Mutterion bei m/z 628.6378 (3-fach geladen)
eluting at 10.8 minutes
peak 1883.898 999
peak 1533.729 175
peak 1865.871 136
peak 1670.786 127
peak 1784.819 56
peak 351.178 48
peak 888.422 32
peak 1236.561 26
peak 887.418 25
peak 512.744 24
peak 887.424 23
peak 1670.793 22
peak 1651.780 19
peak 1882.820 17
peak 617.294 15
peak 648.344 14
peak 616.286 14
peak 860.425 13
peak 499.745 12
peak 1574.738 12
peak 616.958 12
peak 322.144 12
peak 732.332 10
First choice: VNHPSLPDHPDHDLYK (probable)
Error: -2.5 ppm
Explained intensity: 77%
Bonds covered: 7 of 15
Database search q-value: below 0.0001
Protein match: O-acetylhomoserine/O-acetylserine sulfhydrylase (Amuc_2013, B2UP52)
Species: Akkermansia muciniphila
Observed mass: 1882.892 Da
Residues the ladder does not order: P4-L6, P7-D8, P10-L14, Y15-K16
Assignments:
* 887.424 = y7
* 512.744 = y8++ +H
* 1236.561 = y10 +PD
* 1533.729 = y13 +PSL
* 1670.793 = y14 +H
* 1784.819 = y15 +N
* 351.178 = b3 +VNH
* 648.344 = b6 +PSL
* 860.425 = b8 +PD
* 1574.738 = b14
* 1883.898 = parent

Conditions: This sample is of Akkermansia muciniphila ATCC BAA-835 origin. Cell pellets lysed in 8 M urea, reduced, FASP alkylation and trypsin digestion, C18 ZipTip desalting; nanoElute C18 (25 cm Aurora) separation on a timsTOF Pro in positive DDA-PASEF mode; spectral counting (NSAF) quantification. Recorded for this sample: strain: ATCC BAA-835; treatment: monoculture; medium: BHI base medium; material: cell pellet; time: 24 h. Proteins were digested with trypsin. The experiment used timsTOF Pro as its mass spectrometer.